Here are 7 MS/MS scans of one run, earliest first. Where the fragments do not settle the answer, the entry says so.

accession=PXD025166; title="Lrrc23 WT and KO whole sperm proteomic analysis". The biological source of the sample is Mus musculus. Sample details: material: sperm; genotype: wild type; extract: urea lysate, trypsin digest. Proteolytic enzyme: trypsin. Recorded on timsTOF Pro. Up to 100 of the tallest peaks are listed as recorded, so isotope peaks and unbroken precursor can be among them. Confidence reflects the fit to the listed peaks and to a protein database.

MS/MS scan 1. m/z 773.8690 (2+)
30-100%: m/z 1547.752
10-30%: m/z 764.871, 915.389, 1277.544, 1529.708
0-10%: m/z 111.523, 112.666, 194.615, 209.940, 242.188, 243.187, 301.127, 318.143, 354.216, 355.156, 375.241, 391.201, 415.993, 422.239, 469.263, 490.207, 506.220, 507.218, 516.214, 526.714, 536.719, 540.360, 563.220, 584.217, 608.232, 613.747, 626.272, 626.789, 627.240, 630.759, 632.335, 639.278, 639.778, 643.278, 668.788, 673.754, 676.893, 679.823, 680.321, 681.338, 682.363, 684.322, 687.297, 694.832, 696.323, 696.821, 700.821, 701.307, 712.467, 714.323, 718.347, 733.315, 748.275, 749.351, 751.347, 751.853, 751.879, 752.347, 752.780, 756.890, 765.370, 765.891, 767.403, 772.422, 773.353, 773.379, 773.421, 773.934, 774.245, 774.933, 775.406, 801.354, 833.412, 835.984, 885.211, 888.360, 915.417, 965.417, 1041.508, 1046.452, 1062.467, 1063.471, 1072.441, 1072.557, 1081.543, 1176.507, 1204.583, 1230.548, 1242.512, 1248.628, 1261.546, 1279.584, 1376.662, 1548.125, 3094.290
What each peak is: 391.201 y3+ +TDR; 506.220 y4+ +D; 643.278 y5+ +H; 714.323 y6+ +A; 801.354 y7+ +S; 915.389 y8+ +N; 1062.467 y9+ +F; 1176.507 y10+ +N; 1277.544 y11+ +T; 639.278 y11++; 632.335 b5+; 833.412 b7+ +NS; 1041.508 b9+ +AH; 630.759 y11-NH3++; 687.297 y12-NH3++; 242.188 a2+; 764.871 p-H2O++; 639.778 y11++ iso1; 765.370 p-H2O++ iso1; 1063.471 y9+ iso1
Possible sequences:
* [+57.0215]-VITNFNSAHDTDR, probability 0.70

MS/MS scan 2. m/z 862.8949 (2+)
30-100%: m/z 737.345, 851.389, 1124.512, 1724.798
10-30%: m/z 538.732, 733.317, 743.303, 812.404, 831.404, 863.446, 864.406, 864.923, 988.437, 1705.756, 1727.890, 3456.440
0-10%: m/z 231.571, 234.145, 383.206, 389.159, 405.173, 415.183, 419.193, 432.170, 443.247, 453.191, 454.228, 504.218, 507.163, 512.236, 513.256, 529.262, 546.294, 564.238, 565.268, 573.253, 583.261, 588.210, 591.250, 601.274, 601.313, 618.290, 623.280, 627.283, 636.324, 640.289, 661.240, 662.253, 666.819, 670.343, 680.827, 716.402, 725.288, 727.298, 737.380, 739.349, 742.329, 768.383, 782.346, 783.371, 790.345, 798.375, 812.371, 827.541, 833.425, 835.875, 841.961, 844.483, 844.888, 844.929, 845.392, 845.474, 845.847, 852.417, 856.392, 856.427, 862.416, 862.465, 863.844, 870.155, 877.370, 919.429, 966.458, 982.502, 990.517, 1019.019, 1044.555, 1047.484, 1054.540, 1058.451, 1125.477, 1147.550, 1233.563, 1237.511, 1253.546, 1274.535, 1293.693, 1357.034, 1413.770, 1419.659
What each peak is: 234.145 y2+ +SK; 512.236 y4+ +DY; 640.289 y5+ +Q; 737.345 y6+ +P; 851.389 y7+ +N; 1124.512 y9+ +C[+57.0215]I; 1253.546 y10+ +E; 627.283 y10++; 798.375 y14++; 601.274 b6+; 988.437 b9+ +C[+57.0215]IN; 733.317 y13-NH3++; 454.228 b5-H2O+; 583.261 b6-H2O+; 743.303 b7-H2O+; 856.392 b8-H2O+
Possible sequences:
* ELGATEC[+57.0215]INPQDYSK, probability 0.99
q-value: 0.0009
Protein match: Alcohol dehydrogenase 1 (Adh1, P00329)
Position in protein: 235-249

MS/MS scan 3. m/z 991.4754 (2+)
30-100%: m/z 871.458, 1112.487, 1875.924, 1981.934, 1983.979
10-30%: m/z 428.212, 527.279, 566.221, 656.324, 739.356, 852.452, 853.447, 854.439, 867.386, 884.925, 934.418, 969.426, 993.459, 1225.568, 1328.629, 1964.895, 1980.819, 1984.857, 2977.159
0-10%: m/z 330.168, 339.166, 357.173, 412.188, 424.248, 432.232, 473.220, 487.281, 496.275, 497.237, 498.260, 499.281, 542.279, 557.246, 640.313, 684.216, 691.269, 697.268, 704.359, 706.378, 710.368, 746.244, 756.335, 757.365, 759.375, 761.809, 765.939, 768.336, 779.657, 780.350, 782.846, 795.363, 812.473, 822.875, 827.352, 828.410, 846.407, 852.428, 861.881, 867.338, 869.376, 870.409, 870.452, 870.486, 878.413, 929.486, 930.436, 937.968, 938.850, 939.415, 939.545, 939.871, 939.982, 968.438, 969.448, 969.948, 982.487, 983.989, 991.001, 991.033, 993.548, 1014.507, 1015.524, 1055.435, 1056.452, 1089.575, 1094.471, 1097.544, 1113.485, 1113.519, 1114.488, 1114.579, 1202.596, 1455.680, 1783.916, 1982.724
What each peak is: 566.221 y4+; 780.350 y6+ +TI; 867.386 y7+ +S; 968.438 y8+ +T; 1112.487 y10+ +GS; 1225.568 y11+ +L; 357.173 b3+ +NLE; 428.212 b4+ +A; 527.279 b5+ +V; 656.324 b6+ +E; 757.365 b7+ +T; 870.452 b8+ +L; 1014.507 b10+ +GS; 1202.596 b12+ +TS; 1094.471 y10-H2O+; 339.166 b3-H2O+; 739.356 b7-H2O+; 852.452 b8-H2O+; 1097.544 b11-H2O+; 1981.934 p+; 1113.485 y10+ iso1; 1114.488 y10+ iso2
Possible sequences:
* NLEAVETLGSTSTIC[+57.0215]SD[+57.0215]K, probability 0.70

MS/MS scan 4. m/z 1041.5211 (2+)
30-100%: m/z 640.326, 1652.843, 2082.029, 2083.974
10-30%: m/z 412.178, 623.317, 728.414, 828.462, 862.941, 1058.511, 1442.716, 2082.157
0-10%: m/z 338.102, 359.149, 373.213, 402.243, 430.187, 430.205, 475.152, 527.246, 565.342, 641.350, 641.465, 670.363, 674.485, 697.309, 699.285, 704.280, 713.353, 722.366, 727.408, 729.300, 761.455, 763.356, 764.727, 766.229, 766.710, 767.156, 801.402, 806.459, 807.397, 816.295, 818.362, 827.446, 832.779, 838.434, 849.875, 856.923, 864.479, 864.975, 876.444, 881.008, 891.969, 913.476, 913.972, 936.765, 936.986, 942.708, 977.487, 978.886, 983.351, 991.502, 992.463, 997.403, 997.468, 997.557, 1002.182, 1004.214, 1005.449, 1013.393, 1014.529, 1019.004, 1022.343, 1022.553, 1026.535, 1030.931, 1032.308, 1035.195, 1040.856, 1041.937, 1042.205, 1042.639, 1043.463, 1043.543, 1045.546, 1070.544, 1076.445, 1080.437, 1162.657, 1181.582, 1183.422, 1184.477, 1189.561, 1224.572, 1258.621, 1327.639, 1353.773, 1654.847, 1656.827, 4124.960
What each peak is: 402.243 y3+ +LNR; 727.408 y6+ +PEV; 828.462 y7+ +T; 1058.511 y9+ +DD; 1442.716 y13+; 1652.843 y15+ +PL; 977.487 y18++ +ETA; 359.149 b3+ +[+57.0215]-AET; 430.187 b4+ +A; 527.246 b5+ +P; 640.326 b6+ +L; 838.434 b8+ +PT; 1327.639 y12-H2O+; 713.353 y13-NH3++; 412.178 b4-H2O+; 2082.029 p+
Possible sequences:
* [+57.0215]-AETAPLPTSVDDTPEVLNR, probability 0.90
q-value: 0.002
Protein match: Phosphatidate cytidylyltransferase 2 (Cds2, Q99L43)
Position in protein: 38-56

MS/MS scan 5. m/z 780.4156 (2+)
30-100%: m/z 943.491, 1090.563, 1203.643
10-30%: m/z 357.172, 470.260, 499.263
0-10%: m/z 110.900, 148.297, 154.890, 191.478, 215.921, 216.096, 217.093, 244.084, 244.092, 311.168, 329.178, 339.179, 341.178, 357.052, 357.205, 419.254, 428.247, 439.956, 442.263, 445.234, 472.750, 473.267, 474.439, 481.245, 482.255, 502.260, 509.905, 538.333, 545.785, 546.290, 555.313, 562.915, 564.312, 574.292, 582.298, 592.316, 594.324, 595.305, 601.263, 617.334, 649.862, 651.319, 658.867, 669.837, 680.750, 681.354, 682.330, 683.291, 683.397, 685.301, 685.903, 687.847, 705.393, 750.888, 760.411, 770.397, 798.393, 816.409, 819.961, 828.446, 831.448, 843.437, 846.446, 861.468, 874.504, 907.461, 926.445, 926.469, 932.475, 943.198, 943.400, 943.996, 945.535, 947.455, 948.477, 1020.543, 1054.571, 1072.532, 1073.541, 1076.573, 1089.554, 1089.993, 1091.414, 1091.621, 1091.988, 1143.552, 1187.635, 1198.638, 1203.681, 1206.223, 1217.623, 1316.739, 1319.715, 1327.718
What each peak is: 499.263 y4+; 846.446 y7+ +SFI; 943.491 y8+ +P; 1090.563 y9+ +F; 545.785 y9++; 1203.643 y10+ +L; 1316.739 y11+ +I; 658.867 y11++; 244.092 b2+ +[+57.0215]-DA; 357.172 b3+ +I; 470.260 b4+ +L; 617.334 b5+ +F; 948.477 b8+ +PSF; 1198.638 b10+ +IH; 481.245 y4-H2O+; 594.324 y5-H2O+; 828.446 y7-H2O+; 926.469 y8-NH3+; 1073.541 y9-NH3+; 649.862 y11-H2O++; 216.096 a2+; 329.178 a3+; 442.263 a4+; 582.298 internal PSFIH; 546.290 y9++ iso1
Possible sequences:
* [+57.0215]-DAILFPSFIHSQK, probability 0.35
* [+57.0215]-DALLFPSFIHSQK, probability 0.35
These differ only by I and L, which have the same mass.

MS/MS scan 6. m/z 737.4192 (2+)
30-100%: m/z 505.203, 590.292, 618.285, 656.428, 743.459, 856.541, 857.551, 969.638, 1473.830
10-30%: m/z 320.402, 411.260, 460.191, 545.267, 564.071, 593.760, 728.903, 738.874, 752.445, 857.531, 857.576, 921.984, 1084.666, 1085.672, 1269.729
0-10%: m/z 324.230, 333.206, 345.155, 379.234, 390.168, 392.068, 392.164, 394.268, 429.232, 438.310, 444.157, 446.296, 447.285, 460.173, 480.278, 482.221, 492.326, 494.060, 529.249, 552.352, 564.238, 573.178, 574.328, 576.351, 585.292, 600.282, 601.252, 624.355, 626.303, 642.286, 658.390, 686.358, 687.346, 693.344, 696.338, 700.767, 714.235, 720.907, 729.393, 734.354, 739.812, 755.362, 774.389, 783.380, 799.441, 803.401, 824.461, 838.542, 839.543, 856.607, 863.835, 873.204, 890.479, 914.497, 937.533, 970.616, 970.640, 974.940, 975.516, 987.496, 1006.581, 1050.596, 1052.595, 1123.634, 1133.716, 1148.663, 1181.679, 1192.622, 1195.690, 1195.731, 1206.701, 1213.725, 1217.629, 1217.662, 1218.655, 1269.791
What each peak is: 333.206 y3+ +SVK; 446.296 y4+ +L; 656.428 y6+ +PL; 743.459 y7+ +S; 856.541 y8+ +I; 969.638 y9+ +I; 1084.666 y10+ +D; 1269.729 y12+ +GQ; 390.168 b3+ +[+57.0215]-FGQ; 505.203 b4+ +D; 618.285 b5+ +I; 838.542 y8-H2O+; 1195.690 y11-NH3+; 600.282 b5-H2O+; 601.252 b5-NH3+; 1123.634 b10-H2O+; 590.292 a5+; 728.903 p-NH3++; 1473.830 p+; 411.260 internal IISP; 429.232 internal DIIS; 857.551 y8+ iso1; 970.640 y9+ iso1; 1085.672 y10+ iso1
Possible sequences:
* [+57.0215]-FGQDIISPLLSVK, probability 0.75

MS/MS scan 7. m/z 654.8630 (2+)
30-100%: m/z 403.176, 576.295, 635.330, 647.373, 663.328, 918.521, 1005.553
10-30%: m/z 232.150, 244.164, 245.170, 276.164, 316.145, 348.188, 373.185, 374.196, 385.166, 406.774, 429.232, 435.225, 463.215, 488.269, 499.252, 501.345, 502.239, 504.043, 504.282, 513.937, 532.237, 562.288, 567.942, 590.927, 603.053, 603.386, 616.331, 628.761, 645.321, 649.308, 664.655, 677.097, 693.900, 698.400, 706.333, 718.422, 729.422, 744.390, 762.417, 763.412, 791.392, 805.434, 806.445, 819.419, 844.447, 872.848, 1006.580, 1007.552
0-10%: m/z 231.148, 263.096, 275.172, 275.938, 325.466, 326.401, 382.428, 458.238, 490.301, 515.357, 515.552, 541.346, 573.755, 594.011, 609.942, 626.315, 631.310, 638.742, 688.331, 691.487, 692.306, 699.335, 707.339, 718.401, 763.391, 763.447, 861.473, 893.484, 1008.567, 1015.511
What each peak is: 244.164 y2+ +PK; 490.301 y4+ +FV; 603.386 y5+ +L; 718.422 y6+ +D; 805.434 y7+ +S; 918.521 y8+ +I; 1005.553 y9+ +S; 504.282 b4+; 706.333 b6+ +SD; 819.419 b7+ +L; 373.185 b3-H2O+; 688.331 b6-H2O+; 276.164 a2+; 429.232 internal ISDL; 463.215 internal SDLF; 707.339 b6+ iso1
Possible sequences:
* [+57.0215]-FVSISDLFVPK, probability 0.70